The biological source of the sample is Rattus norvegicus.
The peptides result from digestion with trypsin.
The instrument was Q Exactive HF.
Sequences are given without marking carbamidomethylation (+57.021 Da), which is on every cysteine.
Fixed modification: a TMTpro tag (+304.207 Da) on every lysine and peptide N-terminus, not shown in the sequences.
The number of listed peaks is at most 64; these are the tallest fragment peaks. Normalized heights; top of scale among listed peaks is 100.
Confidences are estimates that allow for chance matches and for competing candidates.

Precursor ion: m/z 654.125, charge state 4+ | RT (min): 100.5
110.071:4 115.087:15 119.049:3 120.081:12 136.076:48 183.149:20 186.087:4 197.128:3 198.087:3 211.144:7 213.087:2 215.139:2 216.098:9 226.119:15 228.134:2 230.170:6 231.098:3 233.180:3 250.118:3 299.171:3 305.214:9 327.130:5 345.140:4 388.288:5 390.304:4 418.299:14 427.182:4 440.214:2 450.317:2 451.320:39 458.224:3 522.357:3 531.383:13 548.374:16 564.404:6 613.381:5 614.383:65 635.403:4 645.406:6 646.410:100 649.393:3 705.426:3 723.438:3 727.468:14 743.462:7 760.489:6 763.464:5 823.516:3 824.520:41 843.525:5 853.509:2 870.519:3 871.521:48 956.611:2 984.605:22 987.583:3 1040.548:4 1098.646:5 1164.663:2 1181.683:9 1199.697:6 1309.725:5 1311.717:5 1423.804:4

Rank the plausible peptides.
LLDPQINTEIANYPIYK
Conf.: 99%
Alternative assignments: none found

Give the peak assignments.
* 136.076 = immonium Y
* 183.149 = int. PI-CO
* 186.087 = int. AN
* 198.087 = int. NT-H2O
* 211.144 = int. PI
* 213.087 = int. DP
* 216.098 = int. NT
* 226.119 = int. PQ
* 228.134 = int. IN
* 231.098 = int. TE
* 299.171 = int. IAN
* 305.214 = cleaved tag
* 327.130 = int. NTE-H2O
* 345.140 = int. NTE
* 390.304 = a1
* 418.299 = b1
* 451.320 = y1
* 458.224 = int. INTE
* 531.383 = b2
* 614.383 = y2
* 646.410 = b3
* 727.468 = y3
* 743.462 = b4
* 824.520 = y4
* 843.525 = a5
* 853.509 = b5-H2O
* 871.521 = b5
* 956.611 = a6
* 984.605 = b6
* 987.583 = y5
* 1098.646 = b7
* 1181.683 = b8-H2O
* 1199.697 = b8
* 1311.717 = b9-NH3
* 1423.804 = b10-H2O